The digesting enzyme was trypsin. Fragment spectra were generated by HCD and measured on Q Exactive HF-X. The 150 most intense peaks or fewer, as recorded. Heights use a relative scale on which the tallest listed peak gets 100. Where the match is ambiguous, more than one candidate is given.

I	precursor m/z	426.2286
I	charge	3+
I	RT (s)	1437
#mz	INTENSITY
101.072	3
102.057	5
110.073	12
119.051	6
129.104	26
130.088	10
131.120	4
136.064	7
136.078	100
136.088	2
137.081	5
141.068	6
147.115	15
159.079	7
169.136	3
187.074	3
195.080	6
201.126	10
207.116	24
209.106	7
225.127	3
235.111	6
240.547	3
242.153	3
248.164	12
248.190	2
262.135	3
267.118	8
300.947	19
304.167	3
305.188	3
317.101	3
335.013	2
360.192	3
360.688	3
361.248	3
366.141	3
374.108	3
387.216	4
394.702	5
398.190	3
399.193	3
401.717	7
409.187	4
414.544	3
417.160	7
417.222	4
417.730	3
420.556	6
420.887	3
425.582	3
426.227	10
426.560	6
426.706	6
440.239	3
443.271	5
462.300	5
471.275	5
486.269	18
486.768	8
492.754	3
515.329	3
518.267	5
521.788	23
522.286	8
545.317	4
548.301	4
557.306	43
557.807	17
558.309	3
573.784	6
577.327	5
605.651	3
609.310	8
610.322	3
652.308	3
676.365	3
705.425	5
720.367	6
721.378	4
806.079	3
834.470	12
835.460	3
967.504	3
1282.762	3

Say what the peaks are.
102.057: imm E | 110.073: imm H | 129.104: y1-H2O+ | 130.088: y1-NH3+ | 136.078: imm Y | 137.081: imm Y 13C | 147.115: y1+ | 207.116: a2+ | 209.106: int. AH | 235.111: b2+ | 248.164: y2+ | 361.248: y3+ | 409.187: int. AAHE | 420.556: parent-NH3+++ | 420.887: parent-NH3+++ 13C | 426.227: parent+++ | 426.560: parent+++ 13C | 462.300: y4+ | 486.269: y8++ | 486.768: y8++ 13C | 521.788: y9++ | 522.286: y9++ 13C | 548.301: y10-H2O++ | 557.306: y10++ | 557.807: y10++ 13C | 558.309: y10++ 13C2 | 577.327: y5+ | 705.425: y6+ | 834.470: y7+

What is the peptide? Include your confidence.
YAAHEKDTLTK, 99%

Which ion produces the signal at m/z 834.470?
m/z 834.470, ion y7+, the last 7 residues (EKDTLTK), charge 1+.

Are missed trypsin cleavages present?
1, on the C-terminal side of K6.